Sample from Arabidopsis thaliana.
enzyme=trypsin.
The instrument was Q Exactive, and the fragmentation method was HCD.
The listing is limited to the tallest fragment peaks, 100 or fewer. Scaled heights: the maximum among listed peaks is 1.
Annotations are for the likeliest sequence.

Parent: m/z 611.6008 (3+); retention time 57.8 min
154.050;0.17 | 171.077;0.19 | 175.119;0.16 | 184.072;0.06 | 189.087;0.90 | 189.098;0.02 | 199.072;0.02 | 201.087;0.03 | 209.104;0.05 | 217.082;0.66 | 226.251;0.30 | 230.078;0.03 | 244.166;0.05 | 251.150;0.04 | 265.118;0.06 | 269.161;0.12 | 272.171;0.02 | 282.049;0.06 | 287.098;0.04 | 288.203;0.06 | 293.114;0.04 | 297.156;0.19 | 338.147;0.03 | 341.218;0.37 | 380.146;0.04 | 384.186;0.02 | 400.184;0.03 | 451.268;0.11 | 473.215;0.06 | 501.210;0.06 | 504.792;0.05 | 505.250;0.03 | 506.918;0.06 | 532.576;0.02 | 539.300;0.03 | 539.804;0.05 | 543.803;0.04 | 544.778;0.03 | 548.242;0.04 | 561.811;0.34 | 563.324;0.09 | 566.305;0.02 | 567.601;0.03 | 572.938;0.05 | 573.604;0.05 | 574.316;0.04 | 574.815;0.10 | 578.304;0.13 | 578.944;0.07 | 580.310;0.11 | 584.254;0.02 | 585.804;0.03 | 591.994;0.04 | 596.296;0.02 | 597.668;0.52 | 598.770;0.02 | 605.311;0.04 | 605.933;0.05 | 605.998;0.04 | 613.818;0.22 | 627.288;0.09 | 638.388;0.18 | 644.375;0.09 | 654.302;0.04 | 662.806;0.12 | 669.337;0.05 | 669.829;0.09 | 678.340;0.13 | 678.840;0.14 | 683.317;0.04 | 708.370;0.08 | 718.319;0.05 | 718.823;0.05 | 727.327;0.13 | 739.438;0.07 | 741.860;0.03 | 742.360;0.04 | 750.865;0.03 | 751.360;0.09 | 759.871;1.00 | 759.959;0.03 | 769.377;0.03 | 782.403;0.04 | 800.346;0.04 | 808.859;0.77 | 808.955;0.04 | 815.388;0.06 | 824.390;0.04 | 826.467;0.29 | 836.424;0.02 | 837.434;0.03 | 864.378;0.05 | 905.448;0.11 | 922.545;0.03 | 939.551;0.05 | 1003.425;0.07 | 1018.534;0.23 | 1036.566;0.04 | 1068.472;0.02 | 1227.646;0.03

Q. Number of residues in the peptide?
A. 14 residues in total.

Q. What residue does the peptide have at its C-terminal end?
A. The residue is arginine (R).

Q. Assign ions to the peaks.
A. 175.119 (y1); 189.087 (a2); 199.072 (b2-18); 201.087 (internal-EA); 209.104 (internal-AH); 217.082 (b2); 251.150 (internal-HL); 265.118 (internal-EY-28); 288.203 (y2); 293.114 (internal-EY); 338.147 (internal-EAH); 380.146 (b3); 451.268 (y3); 501.210 (internal-YEAH); 578.304 (y9-98^2+); 578.944 (parent-98^3+); 580.310 (y4); 613.818 (y10-98^2+); 627.288 (y9^2+); 662.806 (y10^2+); 678.340 (y11-98^2+); 678.840 (y11-98^2+ isotope); 708.370 (y5); 718.319 (y11-18^2+); 718.823 (y11-18^2+ isotope); 727.327 (y11^2+); 759.871 (y12-98^2+); 800.346 (y12-17^2+); 808.859 (y12^2+); 824.390 (y13-98^2+); 836.424 (y6); 864.378 (y13-18^2+); 905.448 (y7-98); 1003.425 (y7); 1018.534 (y8-98)

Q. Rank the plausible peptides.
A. SEYEAHLS(ph)QQEYIR
Confidence in the match: confident, 99%
Close rivals: -

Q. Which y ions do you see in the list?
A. y1, y2, y3, y4, y5, y6, y7, y9, y10, y11 and y12.